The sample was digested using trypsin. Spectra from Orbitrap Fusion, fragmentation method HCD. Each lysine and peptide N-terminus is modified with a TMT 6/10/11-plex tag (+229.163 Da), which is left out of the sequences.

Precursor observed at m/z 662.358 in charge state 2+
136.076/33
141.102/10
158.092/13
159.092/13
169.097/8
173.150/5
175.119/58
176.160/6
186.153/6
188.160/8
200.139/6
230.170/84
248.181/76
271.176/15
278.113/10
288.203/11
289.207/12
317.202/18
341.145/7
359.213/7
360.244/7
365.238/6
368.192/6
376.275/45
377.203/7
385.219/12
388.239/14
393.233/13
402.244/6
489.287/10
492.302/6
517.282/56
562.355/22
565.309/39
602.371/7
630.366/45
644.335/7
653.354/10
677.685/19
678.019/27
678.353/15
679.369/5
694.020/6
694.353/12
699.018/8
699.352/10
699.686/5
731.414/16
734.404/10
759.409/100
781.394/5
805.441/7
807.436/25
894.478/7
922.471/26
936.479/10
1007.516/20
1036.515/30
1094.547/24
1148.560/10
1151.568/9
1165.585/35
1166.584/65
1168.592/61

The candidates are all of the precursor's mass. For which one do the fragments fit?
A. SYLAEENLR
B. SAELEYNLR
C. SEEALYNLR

B - SAELEYNLR.

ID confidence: confident
Annotated peaks:
b5	759.409
tag ion	230.170
y1	175.119
b3	517.282
b4	630.366
y4	565.309
imm. Y	136.076
b7	1036.515
b6	922.471
y6	807.436
y8	1007.516
b1	317.202
a5	731.414
y2-NH3	271.176
b2	388.239
y1-NH3	158.092
y5	694.353
y3-NH3	385.219
a1	289.207
y2	288.203
y7	936.479
a3	489.287
int. YN	278.113
precursor-H2O++	653.354
a4	602.371
a6	894.478
a2	360.244
y3	402.244